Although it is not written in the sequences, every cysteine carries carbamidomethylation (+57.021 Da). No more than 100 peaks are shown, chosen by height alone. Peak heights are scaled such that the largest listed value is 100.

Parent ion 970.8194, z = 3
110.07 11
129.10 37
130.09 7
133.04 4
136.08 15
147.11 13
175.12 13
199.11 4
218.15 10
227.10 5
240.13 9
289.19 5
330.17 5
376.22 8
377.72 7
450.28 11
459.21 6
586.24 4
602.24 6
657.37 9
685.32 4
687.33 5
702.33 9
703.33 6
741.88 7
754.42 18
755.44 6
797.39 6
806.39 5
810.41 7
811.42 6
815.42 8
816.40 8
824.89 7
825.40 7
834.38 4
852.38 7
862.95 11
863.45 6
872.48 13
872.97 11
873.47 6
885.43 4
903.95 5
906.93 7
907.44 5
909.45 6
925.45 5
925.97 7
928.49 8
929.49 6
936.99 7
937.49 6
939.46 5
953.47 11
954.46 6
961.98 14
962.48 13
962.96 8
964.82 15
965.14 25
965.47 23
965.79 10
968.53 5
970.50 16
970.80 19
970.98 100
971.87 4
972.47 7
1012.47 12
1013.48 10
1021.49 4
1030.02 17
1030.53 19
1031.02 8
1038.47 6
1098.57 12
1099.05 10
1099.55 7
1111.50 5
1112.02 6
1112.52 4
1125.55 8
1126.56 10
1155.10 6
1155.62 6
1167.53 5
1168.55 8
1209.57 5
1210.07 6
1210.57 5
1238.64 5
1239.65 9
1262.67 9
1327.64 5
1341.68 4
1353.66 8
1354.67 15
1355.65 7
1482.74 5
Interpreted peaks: y(1) 147.11, y(2) 218.15, y(3) 289.19, y(4) 376.22, y(13) 1262.67, y(17)²⁺ 872.48, y(18)²⁺ 936.99, y(19)²⁺ 1030.02, y(20)²⁺ 1098.57, y(21)²⁺ 1155.10, b(5) 602.24, b(7) 852.38, b(8) 1038.47, b(13)²⁺ 824.89, b(19)²⁺ 1111.50, y(1)-H2O 129.10, y(1)-NH3 130.09, y(18)-NH3²⁺ 928.49, b(2)-H2O 240.13, b(7)-H2O 834.38, b(18)-NH3²⁺ 1021.49, b(21)-H2O²⁺ 1209.57, prec-H2O³⁺ 964.82, prec-NH3³⁺ 965.14, H immonium 110.07, Y immonium 136.08, b(13)²⁺ iso1 825.40, y(18)²⁺ iso1 937.49, prec-NH3³⁺ iso1 965.47, y(19)²⁺ iso1 1030.53, b(21)-H2O²⁺ iso1 1210.07, b(21)-H2O²⁺ iso2 1210.57
Putative peptide: EKDNDLHWEPIRDPAGGQYLTVSAAK
Confidence in the match: high, 99%
Calculated monoisotopic mass: 2909.4308 Da
Explained intensity: 36%
Backbone bonds with an ion: 11 of 25
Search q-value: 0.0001
Organism: Homo sapiens
Neutral mass: 2909.436 Da

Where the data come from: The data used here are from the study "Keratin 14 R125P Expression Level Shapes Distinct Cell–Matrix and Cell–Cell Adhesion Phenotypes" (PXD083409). Species: Homo sapiens. Sample conditions: material: integrin adhesion complexes from keratinocytes; time: 72 h culture; extract: DTBP-crosslinked integrin adhesion complex isolation, in-gel trypsin digestion. Proteins were digested with trypsin. Instrument used: Q Exactive HF.